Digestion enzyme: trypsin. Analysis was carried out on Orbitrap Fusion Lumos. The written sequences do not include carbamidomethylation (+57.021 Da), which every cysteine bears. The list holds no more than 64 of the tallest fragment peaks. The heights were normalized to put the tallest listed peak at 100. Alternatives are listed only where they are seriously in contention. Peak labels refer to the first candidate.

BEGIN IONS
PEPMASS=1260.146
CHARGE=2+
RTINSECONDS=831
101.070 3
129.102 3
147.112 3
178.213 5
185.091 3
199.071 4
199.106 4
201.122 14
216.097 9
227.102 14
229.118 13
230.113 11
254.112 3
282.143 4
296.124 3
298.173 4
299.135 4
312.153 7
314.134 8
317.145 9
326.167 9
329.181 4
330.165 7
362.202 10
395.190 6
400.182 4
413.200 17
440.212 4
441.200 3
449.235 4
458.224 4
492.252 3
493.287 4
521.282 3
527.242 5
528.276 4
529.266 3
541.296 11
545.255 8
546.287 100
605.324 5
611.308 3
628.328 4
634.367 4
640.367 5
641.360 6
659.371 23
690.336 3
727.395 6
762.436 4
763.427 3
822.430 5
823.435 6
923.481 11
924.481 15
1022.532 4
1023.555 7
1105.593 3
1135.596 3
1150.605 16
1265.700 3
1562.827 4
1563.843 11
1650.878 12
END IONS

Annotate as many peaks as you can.
  101.070 imm(Q)
  129.102 y1-H2O
  147.112 y1
  185.091 internal-SP
  199.106 internal-PT
  201.122 a2
  216.097 internal-QS
  227.102 internal-PE
  229.118 b2
  230.113 internal-TQ
  296.124 internal-SPE-H2O
  298.173 internal-LPS
  299.135 internal-TQS-H2O
  312.153 b3-H2O
  314.134 internal-SPE
  317.145 internal-TQS
  326.167 internal-PEV
  329.181 internal-QVT
  330.165 b3
  362.202 y3
  400.182 internal-PSSQ
  413.200 internal-SPEV
  440.212 b4-H2O
  441.200 b4-NH3
  449.235 y4
  458.224 b4
  527.242 b5-H2O
  528.276 y5-H2O
  529.266 y5-NH3
  541.296 internal-PTTIQ
  545.255 b5
  546.287 y5
  640.367 internal-PTTIQV
  641.360 y6-H2O
  659.371 y6
  822.430 y7
  923.481 y8
  1150.605 y10
  1562.827 y14

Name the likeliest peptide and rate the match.
  DLTQSPEVSPTTIQVTYLPSSQK	0.99

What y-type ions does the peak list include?
y1, y3, y4, y5, y6, y7, y8, y10 and y14.